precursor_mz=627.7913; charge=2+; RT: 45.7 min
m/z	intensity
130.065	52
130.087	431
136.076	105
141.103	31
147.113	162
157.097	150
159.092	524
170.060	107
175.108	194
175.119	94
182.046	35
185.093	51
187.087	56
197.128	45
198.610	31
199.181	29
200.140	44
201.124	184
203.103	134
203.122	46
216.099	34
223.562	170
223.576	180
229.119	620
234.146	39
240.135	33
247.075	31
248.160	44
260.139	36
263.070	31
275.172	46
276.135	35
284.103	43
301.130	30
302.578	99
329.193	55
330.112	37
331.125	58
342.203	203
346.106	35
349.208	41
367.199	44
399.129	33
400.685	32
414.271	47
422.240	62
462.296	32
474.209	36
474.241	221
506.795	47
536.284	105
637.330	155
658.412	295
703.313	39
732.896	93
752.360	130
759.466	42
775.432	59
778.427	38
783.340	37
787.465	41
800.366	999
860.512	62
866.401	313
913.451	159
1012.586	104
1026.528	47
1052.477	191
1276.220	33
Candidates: {"TTWNDTNFQK": "99%"}
Formula: C55H79N15O19; Precursor mass error: +0.3 ppm; Intensity explained: 32%; Cleavages seen: 8 of 9; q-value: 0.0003; Protein match: Geranylgeranyl transferase type-2 subunit alpha (KK1_010923, A0A151TX80); Location: 405-414; Stretches of unproven order: none
Marked peaks:
130.087	y1-NH3
147.113	y1
159.092	imm W
175.108	a2
185.093	b2-H2O
203.103	b2
275.172	y2
331.125	internal NDT
422.240	y3
536.284	y4
637.330	y5
752.360	y6
866.401	y7
1052.477	y8

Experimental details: Sample: Cajanus cajan. Experimental condition: material: leaf. The enzyme used for digestion was trypsin. Tandem mass spectra were obtained on Q Exactive HF.